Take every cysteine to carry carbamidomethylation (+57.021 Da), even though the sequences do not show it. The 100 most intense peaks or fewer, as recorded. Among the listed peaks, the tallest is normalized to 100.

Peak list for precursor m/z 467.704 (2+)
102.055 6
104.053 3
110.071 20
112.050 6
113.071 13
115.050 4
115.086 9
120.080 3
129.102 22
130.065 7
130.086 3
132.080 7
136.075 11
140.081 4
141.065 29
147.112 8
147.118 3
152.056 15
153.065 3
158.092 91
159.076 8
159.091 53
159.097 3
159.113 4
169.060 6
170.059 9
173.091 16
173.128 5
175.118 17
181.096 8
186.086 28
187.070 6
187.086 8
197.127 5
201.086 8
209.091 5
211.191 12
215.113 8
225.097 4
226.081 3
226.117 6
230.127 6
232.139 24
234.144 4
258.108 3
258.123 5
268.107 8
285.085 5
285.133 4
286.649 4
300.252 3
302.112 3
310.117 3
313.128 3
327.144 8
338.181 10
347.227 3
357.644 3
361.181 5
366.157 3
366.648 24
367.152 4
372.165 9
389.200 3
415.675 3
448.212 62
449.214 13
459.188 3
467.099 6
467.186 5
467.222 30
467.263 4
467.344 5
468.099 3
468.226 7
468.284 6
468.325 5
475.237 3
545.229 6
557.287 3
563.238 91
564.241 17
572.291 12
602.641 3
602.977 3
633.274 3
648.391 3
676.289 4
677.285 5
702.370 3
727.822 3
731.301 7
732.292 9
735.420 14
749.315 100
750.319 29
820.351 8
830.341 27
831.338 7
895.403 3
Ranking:
1. NAWDSEGR	99%
Mods: none; Chemical formula: C38H55N13O15; Protein match: Calmodulin-like protein 12 (LOC116305655, A0A6P8IVY0); Termini: one end was not made by the enzyme
Assignments: 102.055: E immonium, 158.092: a2, 159.076: EG-CO internal, 159.091: W immonium, 169.060: b2-NH3, 175.118: y1, 186.086: b2, 187.070: EG internal, 215.113: y2-NH3, 230.127: AW-CO internal, 232.139: y2, 258.123: AW internal, 302.112: WD internal, 361.181: y3, 366.157: y6-H2O²⁺, 366.648: y6-NH3²⁺, 367.152: y6-NH3²⁺ 13C, 372.165: b3, 448.212: y4, 449.214: y4 13C, 459.188: precursor-NH3²⁺, 545.229: y5-H2O, 563.238: y5, 564.241: y5 13C, 731.301: y6-H2O, 732.292: y6-NH3, 749.315: y6, 750.319: y6 13C, 820.351: y7

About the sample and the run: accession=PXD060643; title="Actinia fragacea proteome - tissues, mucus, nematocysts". This sample is of Actinia fragacea origin. The sample: extract: SDT buffer protein extract, trypsin digest. Digestion of the proteins employed trypsin. Instrument | Q Exactive HF.